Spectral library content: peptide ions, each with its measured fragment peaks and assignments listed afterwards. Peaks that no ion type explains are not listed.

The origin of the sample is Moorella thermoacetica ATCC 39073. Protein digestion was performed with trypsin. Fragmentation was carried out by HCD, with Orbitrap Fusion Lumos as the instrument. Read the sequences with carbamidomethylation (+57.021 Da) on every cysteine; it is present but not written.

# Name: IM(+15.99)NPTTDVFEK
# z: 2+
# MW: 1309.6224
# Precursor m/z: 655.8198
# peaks
936.467, 100 y8
1050.510, 84 y9
261.127, 48 b2
423.224, 18 y3
375.169, 17 b3
262.086, 15 int(M(+15.99)N)
839.416, 14 y7
522.293, 14 y4
415.184, 14 int(PTTD)
197.129, 12 b2-64
311.172, 12 b3-64
738.364, 12 y6
129.102, 11 y1-18
147.113, 10 y1
1033.477, 10 y9-17
637.317, 10 y5
514.250, 9 int(PTTDV)
623.822, 9 prec-64^2+
468.737, 9 y8^2+
590.765, 9 y10-17^2+
918.445, 8 y8-18
120.081, 7 immonium F
661.322, 6 int(PTTDVF)
276.157, 6 y2
130.086, 5 y1-17
1032.499, 5 y9-18
217.083, 5 int(TD)
1133.550, 5 y10-64
821.408, 4 y7-18
1197.553, 4 y10
Match probability: 99%

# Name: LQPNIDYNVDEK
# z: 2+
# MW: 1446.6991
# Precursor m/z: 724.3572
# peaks
1206.564, 100 y10
882.385, 38 y7
212.103, 36 int(PN)
242.150, 34 b2
603.786, 32 y10^2+
767.357, 28 y6
995.470, 27 y8
1109.509, 24 y9
225.123, 23 b2-17
440.214, 16 int(PNID)
276.156, 14 y2
325.188, 14 int(PNI)
391.182, 11 y3
258.145, 9 y2-18
147.113, 8 y1
717.319, 7 int(PNIDYN)
1189.537, 7 y10-17
490.254, 7 y4
603.278, 6 int(PNIDY)
595.274, 6 y10-17^2+
215.102, 6 int(VD)
129.103, 5 y1-18
492.207, 5 int(DYNV)
184.108, 5 int(PN-28)
658.813, 4 y11-18^2+
1188.549, 4 y10-18
344.145, 4 int(VDE)
393.142, 4 int(DYN)
245.077, 3 int(DE)
130.086, 3 y1-17
1092.488, 3 y9-17
214.155, 3 a2
506.226, 3 int(NIDY)
226.119, 3 int(QP)
136.076, 3 immonium Y
Match probability: 99%

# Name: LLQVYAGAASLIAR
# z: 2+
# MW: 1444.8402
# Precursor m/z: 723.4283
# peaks
992.554, 100 y10
175.119, 79 y1
829.494, 57 y9
758.449, 44 y8
1091.628, 42 y11
355.236, 41 b3
136.076, 36 immonium Y
199.181, 28 a2
227.175, 22 b2
630.391, 13 y6
Match probability: 99%

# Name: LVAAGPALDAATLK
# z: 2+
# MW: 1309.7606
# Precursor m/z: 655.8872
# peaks
185.165, 100 a2
1098.616, 75 y12
956.541, 72 y10
213.160, 72 b2
899.519, 57 y9
284.197, 43 b3
1027.580, 43 y11
450.264, 30 y9^2+
731.430, 23 y7
618.344, 23 y6
503.320, 23 y5
802.467, 18 y8
478.774, 10 y10^2+
397.209, 10 int(PALD)
432.282, 9 y4
226.118, 9 int(AGP)
147.113, 8 y1
361.245, 7 y3
242.151, 7 int(VAA)
129.102, 6 y1-18
171.113, 6 int(VA)
200.103, 5 int(AAG)
938.535, 5 y10-18
299.173, 5 int(VAAG)
143.081, 5 int(AA)
339.203, 5 int(GPAL)
215.139, 4 int(TL)
169.097, 4 int(PA)
155.082, 4 int(GP)
355.234, 4 b4
1080.609, 4 y12-18
127.087, 4 int(GP-28)
260.197, 4 y2
327.240, 4 a4
297.156, 4 int(AAGP)
Match probability: 99%